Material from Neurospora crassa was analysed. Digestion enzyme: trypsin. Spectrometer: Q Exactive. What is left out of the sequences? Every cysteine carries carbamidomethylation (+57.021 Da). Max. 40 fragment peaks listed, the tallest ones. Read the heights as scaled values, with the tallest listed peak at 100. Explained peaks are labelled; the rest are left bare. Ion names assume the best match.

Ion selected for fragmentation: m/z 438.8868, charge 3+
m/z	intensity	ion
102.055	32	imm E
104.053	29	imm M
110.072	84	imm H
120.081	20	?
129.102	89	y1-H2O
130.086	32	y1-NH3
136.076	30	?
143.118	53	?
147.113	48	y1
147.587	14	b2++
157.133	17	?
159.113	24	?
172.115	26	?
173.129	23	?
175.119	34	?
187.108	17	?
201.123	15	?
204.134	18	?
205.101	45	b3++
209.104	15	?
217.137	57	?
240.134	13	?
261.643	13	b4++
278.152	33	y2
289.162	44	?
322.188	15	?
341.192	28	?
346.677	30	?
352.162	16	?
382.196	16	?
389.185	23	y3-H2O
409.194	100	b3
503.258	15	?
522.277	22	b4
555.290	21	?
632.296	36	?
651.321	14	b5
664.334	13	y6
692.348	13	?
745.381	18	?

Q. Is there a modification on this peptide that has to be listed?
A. No.

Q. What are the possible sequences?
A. RHDLEASVEMK [very strong, 99%]

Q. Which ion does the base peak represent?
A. Peak m/z 409.194 -> b3: the first 3 residues (RHD), charge 1+.

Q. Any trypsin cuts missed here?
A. 1 skipped, after R1.

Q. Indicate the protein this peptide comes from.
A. Clustered mitochondria protein homolog (clu1, Q7RY84), residues 540 to 550.